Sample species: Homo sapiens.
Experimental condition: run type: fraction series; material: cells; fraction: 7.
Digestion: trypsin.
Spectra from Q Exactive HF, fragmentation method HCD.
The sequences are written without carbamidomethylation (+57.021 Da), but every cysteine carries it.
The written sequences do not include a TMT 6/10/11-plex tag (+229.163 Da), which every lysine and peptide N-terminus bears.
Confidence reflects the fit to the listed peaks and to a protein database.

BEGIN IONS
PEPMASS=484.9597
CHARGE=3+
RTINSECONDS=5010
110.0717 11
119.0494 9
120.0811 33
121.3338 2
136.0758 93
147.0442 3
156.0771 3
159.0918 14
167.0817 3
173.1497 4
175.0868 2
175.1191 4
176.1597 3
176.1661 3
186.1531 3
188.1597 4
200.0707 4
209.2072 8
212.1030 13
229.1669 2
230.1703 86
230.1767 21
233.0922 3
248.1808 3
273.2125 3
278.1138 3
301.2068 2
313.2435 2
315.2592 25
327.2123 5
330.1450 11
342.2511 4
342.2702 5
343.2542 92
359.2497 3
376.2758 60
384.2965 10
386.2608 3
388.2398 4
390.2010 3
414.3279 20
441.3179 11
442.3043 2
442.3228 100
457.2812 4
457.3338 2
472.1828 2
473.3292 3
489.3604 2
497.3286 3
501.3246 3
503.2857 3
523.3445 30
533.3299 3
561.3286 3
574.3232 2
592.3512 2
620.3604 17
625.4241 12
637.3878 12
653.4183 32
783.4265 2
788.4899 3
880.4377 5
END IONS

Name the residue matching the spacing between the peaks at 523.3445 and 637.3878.
Delta = 114.0433; match: asparagine (N) (residue mass 114.0429).

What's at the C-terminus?
Lysine, i.e. K.

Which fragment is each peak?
{"376.2758": "y1 +K", "523.3445": "y2 +F", "637.3878": "y3 +N", "343.2542": "b1 +L", "442.3228": "b2 +V", "653.4183": "b4 +PN", "359.2497": "y1-17", "620.3604": "y3-17", "783.4265": "y4-17", "315.2592": "a1", "414.3279": "a2", "625.4241": "a4", "212.1030": "internal PN", "278.1138": "internal NY", "120.0811": "immonium F", "136.0758": "immonium Y", "230.1703": "intact tag"}

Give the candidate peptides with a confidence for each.
LVPNYNFK
Confidence: almost certain, 99%

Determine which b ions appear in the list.
b1, b2 and b4.

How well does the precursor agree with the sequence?
We calculate m/z 484.9587, so the error is +2.1 ppm.

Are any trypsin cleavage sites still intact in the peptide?
No, none.

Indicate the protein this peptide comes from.
Neurobeachin-like protein 1 (NBEAL1, Q6ZS30), residues 1814 to 1821.